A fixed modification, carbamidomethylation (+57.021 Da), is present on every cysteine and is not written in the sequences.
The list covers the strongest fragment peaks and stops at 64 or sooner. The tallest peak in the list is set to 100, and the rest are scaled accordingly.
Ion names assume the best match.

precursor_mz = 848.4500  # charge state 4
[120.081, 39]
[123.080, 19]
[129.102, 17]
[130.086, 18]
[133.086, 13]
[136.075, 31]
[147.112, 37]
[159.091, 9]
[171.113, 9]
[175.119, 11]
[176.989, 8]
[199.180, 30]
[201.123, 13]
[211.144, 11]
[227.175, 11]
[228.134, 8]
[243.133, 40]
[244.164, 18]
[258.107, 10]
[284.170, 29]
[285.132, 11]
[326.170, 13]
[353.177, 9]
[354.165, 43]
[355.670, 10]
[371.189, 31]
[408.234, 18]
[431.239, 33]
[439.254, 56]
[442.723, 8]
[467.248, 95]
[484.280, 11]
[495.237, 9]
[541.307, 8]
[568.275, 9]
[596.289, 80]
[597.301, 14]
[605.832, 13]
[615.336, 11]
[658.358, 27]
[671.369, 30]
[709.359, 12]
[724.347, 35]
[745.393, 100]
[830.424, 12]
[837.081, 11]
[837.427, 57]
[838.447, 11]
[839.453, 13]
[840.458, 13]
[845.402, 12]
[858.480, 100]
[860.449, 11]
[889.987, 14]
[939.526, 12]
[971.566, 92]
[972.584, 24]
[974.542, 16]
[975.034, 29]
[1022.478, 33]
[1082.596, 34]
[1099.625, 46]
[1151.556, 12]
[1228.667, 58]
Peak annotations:
  120.081 imm(F)
  129.102 y1-18
  130.086 y1-17
  147.112 y1
  199.180 int LL-28
  201.123 int LS
  211.144 int PL
  227.175 int LL
  228.134 int NI
  243.133 int LE
  258.107 int QE
  284.170 y2
  285.132 int FH
  326.170 int DPL
  371.189 int QEI
  431.239 y3
  439.254 int DPLL
  541.307 y9-18^2
  605.832 y10-18^2
  658.358 y5
  671.369 y11^2
  745.393 y6
  840.458 y7-18
  858.480 y7
  971.566 y8
  1082.596 y9-17
  1099.625 y9
  1228.667 y10
Candidates:
1. [+42.0106]-QNSTEPDPLLATLEKQEIIEQLLSNIFHK (0.90)
Modified residues: acetylation on the N-terminus
Formula: C151H244N38O50
Theoretical neutral mass: 3389.7719 Da
Error: -0.3 ppm
Intensity explained: 55%
Organism: Homo sapiens
Neutral mass: 3389.771 Da
Order not fixed by the main ion series: Q1-I18, N25-I26

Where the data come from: This one is from Homo sapiens. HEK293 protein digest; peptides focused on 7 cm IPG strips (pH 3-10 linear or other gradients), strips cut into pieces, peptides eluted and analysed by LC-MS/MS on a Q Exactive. Acquired with HCD fragmentation.